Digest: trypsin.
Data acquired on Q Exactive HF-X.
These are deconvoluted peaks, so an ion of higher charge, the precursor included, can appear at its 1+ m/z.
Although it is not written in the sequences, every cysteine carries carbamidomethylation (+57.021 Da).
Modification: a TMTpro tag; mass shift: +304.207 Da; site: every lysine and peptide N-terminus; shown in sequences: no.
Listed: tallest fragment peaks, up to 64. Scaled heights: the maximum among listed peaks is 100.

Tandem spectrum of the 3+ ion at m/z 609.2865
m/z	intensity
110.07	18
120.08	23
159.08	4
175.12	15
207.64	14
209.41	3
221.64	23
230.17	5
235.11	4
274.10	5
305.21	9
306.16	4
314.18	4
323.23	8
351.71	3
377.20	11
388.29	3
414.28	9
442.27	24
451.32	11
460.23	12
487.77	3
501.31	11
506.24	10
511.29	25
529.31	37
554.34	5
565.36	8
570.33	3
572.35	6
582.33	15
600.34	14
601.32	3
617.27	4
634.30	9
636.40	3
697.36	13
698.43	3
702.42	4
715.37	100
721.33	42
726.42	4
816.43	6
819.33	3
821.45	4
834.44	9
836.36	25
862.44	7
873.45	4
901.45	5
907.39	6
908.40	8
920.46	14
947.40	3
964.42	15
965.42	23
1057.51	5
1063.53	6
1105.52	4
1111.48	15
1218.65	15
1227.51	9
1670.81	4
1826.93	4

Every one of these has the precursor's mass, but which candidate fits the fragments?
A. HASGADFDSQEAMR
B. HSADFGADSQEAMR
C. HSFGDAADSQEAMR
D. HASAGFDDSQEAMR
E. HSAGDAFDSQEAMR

B: HSADFGADSQEAMR. The number of matched b and y ions is 11 for A, 18 for B, 13 for C, 11 for D and 12 for E.

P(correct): 0.99
What each peak is: y1+ = 175.12, y2+ = 306.16, y3+ = 377.20, y4+ = 506.24, y5+ = 634.30, y6+ = 721.33, y7+ = 836.36, y8+ = 907.39, y9+ = 964.42, y10+ = 1111.48, b1+ = 442.27, b1++ = 221.64, b2+ = 529.31, b3+ = 600.34, b4+ = 715.37, b5+ = 862.44, b6++ = 460.23, b8+ = 1105.52, y5-NH3+ = 617.27, y7-NH3+ = 819.33, y9-NH3+ = 947.40, b2-H2O+ = 511.29, b3-H2O+ = 582.33, b4-H2O+ = 697.36, b6-H2O+ = 901.45, a1+ = 414.28, a2+ = 501.31, a3+ = 572.35, a5+ = 834.44, internal SA = 159.08, internal SAD = 274.10, imm(H) = 110.07, imm(F) = 120.08, whole tag = 305.21